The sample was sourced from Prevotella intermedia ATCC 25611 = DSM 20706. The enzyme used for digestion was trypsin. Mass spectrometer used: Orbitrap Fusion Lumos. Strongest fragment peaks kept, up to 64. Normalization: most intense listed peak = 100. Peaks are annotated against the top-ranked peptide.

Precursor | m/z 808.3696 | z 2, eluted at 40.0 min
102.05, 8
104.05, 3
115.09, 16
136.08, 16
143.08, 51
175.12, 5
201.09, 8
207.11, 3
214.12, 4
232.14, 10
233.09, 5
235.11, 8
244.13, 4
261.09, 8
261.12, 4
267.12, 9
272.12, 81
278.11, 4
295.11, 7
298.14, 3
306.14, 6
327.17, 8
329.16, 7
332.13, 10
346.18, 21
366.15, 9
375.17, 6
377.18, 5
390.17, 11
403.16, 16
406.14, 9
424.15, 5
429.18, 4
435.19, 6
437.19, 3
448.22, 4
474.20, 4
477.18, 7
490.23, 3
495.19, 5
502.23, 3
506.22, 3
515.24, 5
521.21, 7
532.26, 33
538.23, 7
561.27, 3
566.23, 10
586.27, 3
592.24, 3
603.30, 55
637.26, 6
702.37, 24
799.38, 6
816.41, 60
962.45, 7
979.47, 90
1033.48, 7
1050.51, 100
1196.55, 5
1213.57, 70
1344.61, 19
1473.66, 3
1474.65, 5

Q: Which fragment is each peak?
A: 175.12 (y1), 232.14 (y2), 346.18 (y3), 532.26 (y4), 603.30 (y5), 702.37 (y6), 816.41 (y7), 979.47 (y8), 1050.51 (y9), 1213.57 (y10), 1344.61 (y11), 1473.66 (y12), 143.08 (b2), 272.12 (b3), 403.16 (b4), 566.23 (b5), 637.26 (b6), 329.16 (y3-NH3), 515.24 (y4-NH3), 586.27 (y5-NH3), 799.38 (y7-NH3), 962.45 (y8-NH3), 1033.48 (y9-NH3), 1196.55 (y10-NH3), 115.09 (a2), 244.13 (a3), 375.17 (a4), 538.23 (a5), 201.09 (int. AE), 207.11 (int. YA-CO), 214.12 (int. NV), 233.09 (int. EM-CO), 235.11 (int. YA), 261.09 (int. EM), 267.12 (int. MY-CO), 278.11 (int. YN), 295.11 (int. MY), 332.13 (int. AEM), 366.15 (int. MYA), 377.18 (int. YNV), 406.14 (int. EMY-H2O), 424.15 (int. EMY), 448.22 (int. AYNV), 495.19 (int. AEMY), 102.05 (imm E), 104.05 (imm M), 136.08 (imm Y), 1474.65 (y12 isotope)

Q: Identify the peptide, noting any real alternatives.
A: AAEMYAYNVAWNGR [high, 99%]

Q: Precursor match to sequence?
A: The deviation from the calculated m/z of 808.3697 is -0.2 ppm.

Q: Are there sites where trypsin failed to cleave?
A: No.

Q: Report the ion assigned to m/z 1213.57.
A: The ion y10 accounts for m/z 1213.57: the last 10 residues (YAYNVAWNGR), charge 1+.

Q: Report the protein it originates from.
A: Porin (CTM58_05510, A0A2M8TUI8), residues 175 to 188; number of other genes with the same peptide: 8.